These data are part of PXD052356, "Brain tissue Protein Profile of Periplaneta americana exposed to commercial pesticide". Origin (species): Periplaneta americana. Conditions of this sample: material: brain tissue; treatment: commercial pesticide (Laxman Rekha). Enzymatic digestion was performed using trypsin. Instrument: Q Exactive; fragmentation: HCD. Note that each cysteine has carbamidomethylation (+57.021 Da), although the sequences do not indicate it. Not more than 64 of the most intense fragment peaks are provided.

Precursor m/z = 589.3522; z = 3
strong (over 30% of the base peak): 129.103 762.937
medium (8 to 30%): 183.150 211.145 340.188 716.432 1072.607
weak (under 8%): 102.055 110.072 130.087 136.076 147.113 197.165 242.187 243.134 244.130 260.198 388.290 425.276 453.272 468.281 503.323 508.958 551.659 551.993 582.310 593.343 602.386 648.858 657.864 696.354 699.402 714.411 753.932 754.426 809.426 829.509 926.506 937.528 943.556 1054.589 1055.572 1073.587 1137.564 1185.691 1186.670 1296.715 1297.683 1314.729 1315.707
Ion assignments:
m/z 147.113: y1+
m/z 260.198: y2+
m/z 388.290: y3+
m/z 503.323: y4+
m/z 602.386: y5+
m/z 716.432: y6+
m/z 829.509: y7+
m/z 943.556: y8+
m/z 1072.607: y9+
m/z 1185.691: y10+
m/z 593.343: y10++
m/z 1314.729: y11+
m/z 657.864: y11++
m/z 714.411: y12++
m/z 762.937: y13++
m/z 508.958: y13+++
m/z 551.659: y14+++
m/z 242.187: b2+
m/z 937.528: b8+
m/z 753.932: b13++
m/z 129.103: y1-H2O+
m/z 130.087: y1-NH3+
m/z 699.402: y6-NH3+
m/z 1054.589: y9-H2O+
m/z 1055.572: y9-NH3+
m/z 1296.715: y11-H2O+
m/z 1297.683: y11-NH3+
m/z 648.858: y11-H2O++
m/z 754.426: y13-NH3++
m/z 183.150: int. PL-CO
m/z 211.145: int. PL
m/z 243.134: int. LE
m/z 244.130: int. DK
m/z 340.188: int. PLE
m/z 453.272: int. PLEI
m/z 468.281: int. KPLE
m/z 582.310: int. PLEIE
m/z 696.354: int. PLEIEN
m/z 102.055: imm(E)
m/z 551.993: y14+++ isotope
Assignment: IKPLEIENLNVDKLK (99%)
PTMs: none; Calculated mass: 1765.0349 Da; Error: -0.1 ppm; Share of listed intensity explained: 92%; Bond coverage: 14 of 14; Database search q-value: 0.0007; Organism: Periplaneta americana; Residues whose order the peaks leave open: none